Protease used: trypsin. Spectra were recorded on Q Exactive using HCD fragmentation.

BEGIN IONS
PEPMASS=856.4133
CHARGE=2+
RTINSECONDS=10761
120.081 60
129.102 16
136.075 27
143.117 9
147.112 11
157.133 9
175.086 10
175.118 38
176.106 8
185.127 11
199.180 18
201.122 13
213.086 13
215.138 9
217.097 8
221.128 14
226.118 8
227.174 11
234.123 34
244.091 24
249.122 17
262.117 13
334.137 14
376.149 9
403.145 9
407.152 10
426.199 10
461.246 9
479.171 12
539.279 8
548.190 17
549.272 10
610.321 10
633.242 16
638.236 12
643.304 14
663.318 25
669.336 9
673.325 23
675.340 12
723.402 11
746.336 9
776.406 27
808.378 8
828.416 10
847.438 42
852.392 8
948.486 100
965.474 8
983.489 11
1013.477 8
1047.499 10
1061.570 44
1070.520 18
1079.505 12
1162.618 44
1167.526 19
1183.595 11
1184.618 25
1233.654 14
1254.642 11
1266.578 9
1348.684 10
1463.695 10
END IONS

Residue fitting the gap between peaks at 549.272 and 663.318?
They sit 114.046 apart, and that matches asparagine (N) (residue mass 114.043).

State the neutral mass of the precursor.
Using (m/z − 1.00728) × 2, the mass is 1710.812 Da.

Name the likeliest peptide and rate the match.
- FTDDATITALNSTWR	99%

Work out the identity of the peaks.
y8 = 948.486, imm. F = 120.081, y10 = 1162.618, y9 = 1061.570, y7 = 847.438, y1 = 175.118, y6 = 776.406, y5 = 663.318, b2 = 249.122, y11 = 1233.654, a2 = 221.128, b4 = 479.171, int. AL = 185.127, y4 = 549.272, y13 = 1463.695, y12 = 1348.684, int. TI = 215.138, int. AL-CO = 157.133, b7-H2O = 746.336, int. TDDA = 403.145

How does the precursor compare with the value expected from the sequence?
Theory gives m/z 856.4179; the error is then -5.4 ppm.

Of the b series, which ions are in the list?
b2 and b4.

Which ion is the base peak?
Assignment for m/z 948.486: y8, i.e. the last 8 residues (TALNSTWR), charge 1+.